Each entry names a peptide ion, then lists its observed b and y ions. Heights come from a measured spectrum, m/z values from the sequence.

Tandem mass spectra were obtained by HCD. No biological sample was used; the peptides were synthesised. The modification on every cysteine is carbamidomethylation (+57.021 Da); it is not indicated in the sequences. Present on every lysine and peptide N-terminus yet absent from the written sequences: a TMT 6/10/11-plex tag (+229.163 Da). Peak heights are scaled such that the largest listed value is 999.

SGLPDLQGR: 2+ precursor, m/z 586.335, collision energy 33
```
175.119  120 [y1]
232.140  40 [y2]
317.202  90 [b1]
360.199  30 [y3]
374.224  90 [b2]
473.283  999 [y4]
487.308  400 [b3]
588.310  10 [y5]
685.363  180 [y6]
699.387  749 [b5]
798.447  20 [y7]
812.472  100 [b6]
855.468  70 [y8]
940.530  60 [b7]
997.552  40 [b8]
```

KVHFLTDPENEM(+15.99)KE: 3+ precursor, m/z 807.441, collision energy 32
```
294.218  30 [b1^2]
343.752  40 [b2^2]
412.281  370 [b3^2]
485.816  350 [b4^2]
505.318  60 [y2]
542.358  270 [b5^2]
561.271  60 [y7^2]
587.428  80 [b1]
592.881  120 [b6^2]
650.395  999 [b7^2]
652.354  30 [y3]
686.497  50 [b2]
698.921  20 [b8^2]
763.443  60 [b9^2]
781.396  30 [y4]
820.464  40 [b10^2]
823.555  60 [b3]
884.985  30 [b11^2]
895.439  40 [y5]
970.624  20 [b4]
1024.482  20 [y6]
1083.708  10 [b5]
1121.535  150 [y7]
1236.562  20 [y8]
1299.782  80 [b7]
1337.609  10 [y9]
1450.693  10 [y10]
```

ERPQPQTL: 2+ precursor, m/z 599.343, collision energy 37
```
132.102  79 [y1]
233.150  284 [y2]
359.213  170 [b1]
361.208  45 [y3]
370.716  409 [b4^2]
419.243  250 [b5^2]
458.261  443 [y4]
483.272  999 [b6^2]
515.314  216 [b2]
533.796  420 [b7^2]
612.367  148 [b3]
683.372  57 [y6]
740.425  261 [b4]
839.473  114 [y7]
965.537  102 [b6]
```

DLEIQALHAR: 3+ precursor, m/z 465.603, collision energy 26
```
175.119  60 [y1]
192.111  100 [y3^2]
246.156  90 [y2]
248.653  80 [y4^2]
284.172  80 [y5^2]
345.197  30 [b1]
348.201  60 [y6^2]
383.215  340 [y3]
404.743  70 [y7^2]
458.281  170 [b2]
496.299  310 [y4]
567.336  609 [y5]
575.327  20 [b8^2]
587.324  999 [b3]
610.845  10 [b9^2]
695.395  280 [y6]
700.408  380 [b4]
808.479  20 [y7]
828.466  80 [b5]
899.504  100 [b6]
1012.588  30 [b7]
```

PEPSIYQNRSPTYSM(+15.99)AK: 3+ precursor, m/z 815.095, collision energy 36
```
376.276  327 [y1]
447.313  207 [y2]
456.266  999 [b2]
521.776  34 [y7^2]
553.318  34 [b3]
565.292  34 [y8^2]
594.348  34 [y3]
640.350  138 [b4]
643.342  17 [y9^2]
657.854  362 [b9^2]
681.380  86 [y4]
700.364  17 [y10^2]
701.370  172 [b10^2]
753.434  344 [b5]
800.420  103 [b12^2]
844.444  52 [y5]
845.925  34 [y12^2]
881.952  34 [b13^2]
902.467  34 [y13^2]
916.498  224 [b6]
925.468  86 [b14^2]
945.491  52 [y6]
994.509  327 [y15^2]
1034.504  34 [b16^2]
1042.544  138 [y7]
1044.556  172 [b7]
1129.576  103 [y8]
1158.599  86 [b8]
```

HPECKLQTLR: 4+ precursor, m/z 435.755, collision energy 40
```
175.119  829 [y1]
184.118  100 [b1^2]
232.645  20 [b2^2]
288.203  90 [y2]
297.166  80 [b3^2]
367.229  999 [b1]
370.876  60 [b5^3]
377.181  20 [b4^2]
389.251  140 [y3]
464.282  30 [b2]
494.329  60 [y6^2]
517.309  180 [y4]
555.810  40 [b5^2]
574.345  270 [y7^2]
593.324  80 [b3]
630.393  160 [y5]
638.866  170 [y8^2]
687.392  60 [y9^2]
```

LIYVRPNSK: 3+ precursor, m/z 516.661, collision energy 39
```
337.705  190 [y4^2]
343.254  490 [b1]
376.276  220 [y1]
415.756  30 [y5^2]
437.789  350 [b5^2]
456.338  629 [b2]
463.308  320 [y2]
465.290  100 [y6^2]
486.316  10 [b6^2]
543.337  40 [b7^2]
546.822  260 [y7^2]
577.351  240 [y3]
586.853  30 [b8^2]
603.364  500 [y8^2]
619.402  709 [b3]
674.403  999 [y4]
718.470  240 [b4]
1092.636  30 [y7]
```

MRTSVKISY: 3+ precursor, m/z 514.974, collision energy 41
```
182.081  924 [y1]
259.160  325 [b2^2]
269.113  624 [y2]
353.199  175 [b4^2]
361.211  375 [b1]
402.734  125 [b5^2]
517.312  150 [b2]
581.363  275 [b6^2]
591.856  100 [y8^2]
705.392  200 [b4]
739.455  450 [y4]
804.460  999 [b5]
838.524  125 [y5]
925.556  225 [y6]
1026.603  275 [y7]
```

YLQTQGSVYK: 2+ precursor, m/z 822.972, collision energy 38
```
376.276  659 [y1]
393.234  999 [b1]
506.318  649 [b2]
539.339  629 [y2]
634.376  480 [b3]
638.407  170 [y3]
725.440  170 [y4]
735.424  260 [b4]
782.461  380 [y5]
863.482  200 [b5]
910.520  210 [y6]
920.504  110 [b6]
1007.536  230 [b7]
1011.567  260 [y7]
1106.604  150 [b8]
1139.626  190 [y8]
1252.710  200 [y9]
1269.668  90 [b9]
```

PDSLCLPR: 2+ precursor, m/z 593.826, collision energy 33
```
175.119  337 [y1]
272.172  347 [y2]
385.256  74 [y3]
442.250  999 [b2]
529.282  210 [b3]
545.286  84 [y4]
642.366  442 [b4]
658.370  84 [y5]
745.403  978 [y6]
802.397  589 [b5]
860.429  95 [y7]
915.481  452 [b6]
```

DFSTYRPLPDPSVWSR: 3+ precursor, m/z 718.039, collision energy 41
```
175.119  210 [y1]
262.151  40 [y2]
345.197  160 [b1]
366.195  10 [y6^2]
448.230  40 [y3]
492.266  70 [b2]
500.258  80 [b6^2]
547.299  20 [y4]
548.785  10 [b7^2]
579.298  120 [b3]
605.327  60 [b8^2]
634.331  30 [y5]
653.853  20 [b9^2]
680.345  190 [b4]
711.367  470 [b10^2]
731.383  999 [y6]
759.893  10 [b11^2]
803.409  60 [b12^2]
843.409  70 [b5]
846.410  20 [y7]
852.943  10 [b13^2]
904.460  20 [y15^2]
943.463  60 [y8]
999.510  20 [b6]
1153.600  60 [y10]
1421.726  10 [b10]
```